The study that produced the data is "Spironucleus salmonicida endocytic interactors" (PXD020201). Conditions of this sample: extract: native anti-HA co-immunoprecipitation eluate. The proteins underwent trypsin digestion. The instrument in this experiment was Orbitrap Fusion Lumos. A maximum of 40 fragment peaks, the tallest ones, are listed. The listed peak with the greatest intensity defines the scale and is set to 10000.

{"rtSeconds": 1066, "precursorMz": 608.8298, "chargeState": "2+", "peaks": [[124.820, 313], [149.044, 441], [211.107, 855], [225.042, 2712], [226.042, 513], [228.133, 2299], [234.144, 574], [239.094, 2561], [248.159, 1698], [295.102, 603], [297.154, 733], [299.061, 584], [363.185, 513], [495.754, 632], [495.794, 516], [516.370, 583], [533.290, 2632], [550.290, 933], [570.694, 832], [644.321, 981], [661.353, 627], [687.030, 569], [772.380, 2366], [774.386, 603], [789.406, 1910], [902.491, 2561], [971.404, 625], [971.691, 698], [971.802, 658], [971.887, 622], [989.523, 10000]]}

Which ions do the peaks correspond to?
248.159,y2+
363.185,y3+
533.290,y5+
661.353,y6+
789.406,y7+
902.491,y8+
989.523,y9+
228.133,b2+
644.321,y6-NH3+
772.380,y7-NH3+
550.290,y10-H2O++
211.107,b2-NH3+
297.154,b3-H2O+

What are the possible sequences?
VQSIQQGIDTK [very strong, 99%]

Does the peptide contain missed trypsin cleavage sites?
Zero missed sites.

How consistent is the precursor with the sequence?
By calculation the m/z is 608.8302, which means an error of -0.7 ppm.

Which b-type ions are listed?
b2.